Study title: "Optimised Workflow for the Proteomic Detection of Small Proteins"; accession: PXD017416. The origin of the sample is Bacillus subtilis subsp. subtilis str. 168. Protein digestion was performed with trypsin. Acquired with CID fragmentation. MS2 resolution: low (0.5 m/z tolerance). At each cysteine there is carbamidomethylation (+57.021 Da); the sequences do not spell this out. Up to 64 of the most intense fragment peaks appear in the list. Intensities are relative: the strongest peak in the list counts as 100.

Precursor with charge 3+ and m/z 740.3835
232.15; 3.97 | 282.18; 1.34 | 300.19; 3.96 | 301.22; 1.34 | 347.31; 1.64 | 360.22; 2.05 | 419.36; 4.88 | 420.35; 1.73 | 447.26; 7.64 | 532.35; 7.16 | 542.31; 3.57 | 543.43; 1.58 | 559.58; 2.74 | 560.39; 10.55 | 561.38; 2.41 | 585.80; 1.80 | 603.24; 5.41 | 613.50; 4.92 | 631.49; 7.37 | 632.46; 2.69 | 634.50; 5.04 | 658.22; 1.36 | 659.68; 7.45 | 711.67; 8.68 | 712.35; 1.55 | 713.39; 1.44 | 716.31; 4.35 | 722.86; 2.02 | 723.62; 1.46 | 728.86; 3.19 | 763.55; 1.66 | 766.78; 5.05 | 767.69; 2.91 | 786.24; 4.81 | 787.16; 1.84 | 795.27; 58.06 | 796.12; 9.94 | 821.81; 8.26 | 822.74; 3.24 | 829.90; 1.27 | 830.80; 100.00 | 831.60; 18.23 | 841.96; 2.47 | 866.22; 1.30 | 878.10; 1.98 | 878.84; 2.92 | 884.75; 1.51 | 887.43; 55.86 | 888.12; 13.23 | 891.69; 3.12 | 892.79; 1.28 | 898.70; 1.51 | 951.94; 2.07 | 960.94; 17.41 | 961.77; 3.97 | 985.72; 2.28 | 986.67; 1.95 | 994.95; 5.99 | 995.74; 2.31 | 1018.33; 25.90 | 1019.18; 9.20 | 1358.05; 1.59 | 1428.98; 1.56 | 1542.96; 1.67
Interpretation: SPDFIAGTLLSLLEKGTEN(deam)GR
Reliability: very strong, 98%
Modified residues: deamidation on N19 | Molecular formula: C97H159N25O34 | Calculated monoisotopic mass: 2218.1481 Da | Matched intensity: 77% | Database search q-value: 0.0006 | Protein: Benzil reductase ((S)-benzoin forming) (yueD, O32099) | Position in protein: 215-235 | Observed mass: 2218.129 Da | Order not fixed by the main ion series: L10-S11, E14-K15, G16-N19, G20-R21
Peak labels:
y2: 232.15
b3: 300.19
a4: 419.36
b4: 447.26
a5: 532.35
b5-H2O: 542.31
b5-H2O isotope: 543.43
y10^2: 559.58
b5: 560.39
b5 isotope: 561.38
b6-H2O: 613.50
b6: 631.49
b6 isotope: 632.46
y6: 634.50
y12^2: 659.68
y20^3: 711.67
y13^2: 716.31
y14^2: 766.78
y15-H2O^2: 786.24
y15^2: 795.27
y16-H2O^2 or b16^2: 821.81
y16^2: 830.80
y17^2: 887.43
y8: 891.69
y8 isotope: 892.79
y18^2: 960.94
b19-H2O^2: 985.72
b19^2: 994.95
y19^2: 1018.33